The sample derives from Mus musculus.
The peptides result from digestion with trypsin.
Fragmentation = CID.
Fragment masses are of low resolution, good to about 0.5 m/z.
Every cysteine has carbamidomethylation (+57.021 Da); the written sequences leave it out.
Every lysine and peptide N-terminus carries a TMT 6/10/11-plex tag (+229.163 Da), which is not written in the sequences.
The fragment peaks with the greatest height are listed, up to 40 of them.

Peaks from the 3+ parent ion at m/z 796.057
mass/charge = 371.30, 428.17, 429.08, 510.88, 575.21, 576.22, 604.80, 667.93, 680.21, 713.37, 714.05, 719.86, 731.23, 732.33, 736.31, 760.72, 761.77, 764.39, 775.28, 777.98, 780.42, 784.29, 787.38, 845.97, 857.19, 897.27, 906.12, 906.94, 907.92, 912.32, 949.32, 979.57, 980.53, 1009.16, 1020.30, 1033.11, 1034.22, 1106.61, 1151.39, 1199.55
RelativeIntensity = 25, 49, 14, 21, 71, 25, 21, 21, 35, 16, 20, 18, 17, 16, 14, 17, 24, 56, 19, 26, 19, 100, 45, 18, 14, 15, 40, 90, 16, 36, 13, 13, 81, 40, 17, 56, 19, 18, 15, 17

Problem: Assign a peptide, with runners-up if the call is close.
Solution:
- TNLDEFAMGSGSTDGVFGPVR (0.99)

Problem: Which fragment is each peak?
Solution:
371.30	y3
428.17	y4
429.08	y4 isotope
510.88	b7++
575.21	y5
576.22	y5 isotope
667.93	b11-H2O++
713.37	y7-H2O
731.23	y7
761.77	b13-H2O++
857.19	y17++ or b15++
897.27	b16-H2O++
906.12	b16++ or y18-H2O++
949.32	b6
1020.30	b7
1106.61	b20++
1151.39	b8